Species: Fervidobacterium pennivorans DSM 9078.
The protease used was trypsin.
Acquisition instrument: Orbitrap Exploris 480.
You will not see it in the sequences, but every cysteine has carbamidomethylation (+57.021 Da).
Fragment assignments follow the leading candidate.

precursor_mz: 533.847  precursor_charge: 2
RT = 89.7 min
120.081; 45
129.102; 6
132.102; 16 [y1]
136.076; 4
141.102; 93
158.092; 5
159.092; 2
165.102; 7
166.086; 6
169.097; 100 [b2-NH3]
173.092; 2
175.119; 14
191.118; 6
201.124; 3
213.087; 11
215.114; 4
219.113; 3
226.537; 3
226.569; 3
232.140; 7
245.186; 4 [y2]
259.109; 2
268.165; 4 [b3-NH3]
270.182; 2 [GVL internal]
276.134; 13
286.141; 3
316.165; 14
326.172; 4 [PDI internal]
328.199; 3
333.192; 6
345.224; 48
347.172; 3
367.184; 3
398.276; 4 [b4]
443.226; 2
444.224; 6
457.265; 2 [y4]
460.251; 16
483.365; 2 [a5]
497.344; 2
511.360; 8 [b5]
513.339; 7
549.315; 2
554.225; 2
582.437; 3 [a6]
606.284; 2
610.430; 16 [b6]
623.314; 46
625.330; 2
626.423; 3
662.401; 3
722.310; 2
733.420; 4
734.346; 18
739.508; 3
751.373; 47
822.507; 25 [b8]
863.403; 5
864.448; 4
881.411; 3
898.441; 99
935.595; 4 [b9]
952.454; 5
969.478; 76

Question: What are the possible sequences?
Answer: KGVLIVPDIL (prob. 98%)